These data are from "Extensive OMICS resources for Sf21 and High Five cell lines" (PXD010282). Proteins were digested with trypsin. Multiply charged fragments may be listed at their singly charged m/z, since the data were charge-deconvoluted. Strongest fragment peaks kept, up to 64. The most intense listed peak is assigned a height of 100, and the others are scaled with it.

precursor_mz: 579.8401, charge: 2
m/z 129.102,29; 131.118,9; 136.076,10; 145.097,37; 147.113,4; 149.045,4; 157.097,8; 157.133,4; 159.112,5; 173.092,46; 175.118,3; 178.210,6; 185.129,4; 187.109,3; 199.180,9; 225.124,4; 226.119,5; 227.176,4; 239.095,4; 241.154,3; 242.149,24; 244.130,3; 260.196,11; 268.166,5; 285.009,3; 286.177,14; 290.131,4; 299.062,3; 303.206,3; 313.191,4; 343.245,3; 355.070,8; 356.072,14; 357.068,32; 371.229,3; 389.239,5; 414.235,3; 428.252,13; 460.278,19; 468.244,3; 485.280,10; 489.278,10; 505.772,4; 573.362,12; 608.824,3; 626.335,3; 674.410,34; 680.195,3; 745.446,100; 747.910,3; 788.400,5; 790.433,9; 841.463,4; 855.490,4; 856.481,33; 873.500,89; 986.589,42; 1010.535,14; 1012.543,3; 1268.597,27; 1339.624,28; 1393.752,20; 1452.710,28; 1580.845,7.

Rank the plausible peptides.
{"TALQATIAELK": "secure, 99%"}

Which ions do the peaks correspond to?
745.446  y7
873.500  y8
173.092  b2
986.589  y9
145.097  a2
674.410  y6
856.481  y8-NH3
129.102  y1-H2O
242.149  int(LQ)
460.278  y4
286.177  b3
428.252  y8-H2O++
573.362  y5
260.196  y2
268.166  b3-H2O
389.239  y3
855.490  y8-H2O
185.129  int(AL)
147.113  y1
157.133  int(AL-CO)
371.229  y3-H2O
414.235  b4
468.244  b5-NH3